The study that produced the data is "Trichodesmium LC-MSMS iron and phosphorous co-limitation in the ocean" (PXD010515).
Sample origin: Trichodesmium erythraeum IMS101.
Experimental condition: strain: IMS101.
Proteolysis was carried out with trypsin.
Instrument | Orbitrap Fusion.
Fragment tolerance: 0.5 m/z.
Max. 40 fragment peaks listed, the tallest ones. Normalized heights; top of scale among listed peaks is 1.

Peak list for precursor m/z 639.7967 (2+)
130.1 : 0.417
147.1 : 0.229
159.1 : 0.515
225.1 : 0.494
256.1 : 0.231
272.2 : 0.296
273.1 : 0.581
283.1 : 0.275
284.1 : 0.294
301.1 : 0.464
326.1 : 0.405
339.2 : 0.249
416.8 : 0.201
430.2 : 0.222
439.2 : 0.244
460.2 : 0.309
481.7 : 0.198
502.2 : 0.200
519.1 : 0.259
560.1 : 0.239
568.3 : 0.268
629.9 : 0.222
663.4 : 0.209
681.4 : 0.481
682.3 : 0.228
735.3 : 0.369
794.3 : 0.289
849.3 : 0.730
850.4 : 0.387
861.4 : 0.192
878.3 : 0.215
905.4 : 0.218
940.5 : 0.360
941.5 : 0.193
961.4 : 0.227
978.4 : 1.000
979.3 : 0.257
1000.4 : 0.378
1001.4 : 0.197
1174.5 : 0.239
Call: NWENFQSTPR [firm]
Calculated monoisotopic mass: 1277.5789 Da
Precursor error: -0.0 ppm
Matched intensity: 47%
Cleavages seen: 5 of 9
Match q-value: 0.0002
Source protein: Protein serine/threonine phosphatase (Tery_1950, Q113X1)
Precursor neutral mass: 1277.579 Da
Order not shown by the fragments: N1-W2, F5-Q6, S7-T8, P9-R10
Explained peaks:
159.1	immonium W
272.2	y(2)
273.1	a(2)
283.1	b(2)-H2O
284.1	b(2)-NH3
301.1	b(2)
430.2	b(3)
460.2	y(4)
735.3	y(6)
849.3	y(7)
850.4	y(7) M+1
878.3	a(7)
961.4	y(8)-NH3
978.4	y(8)
979.3	y(8) M+1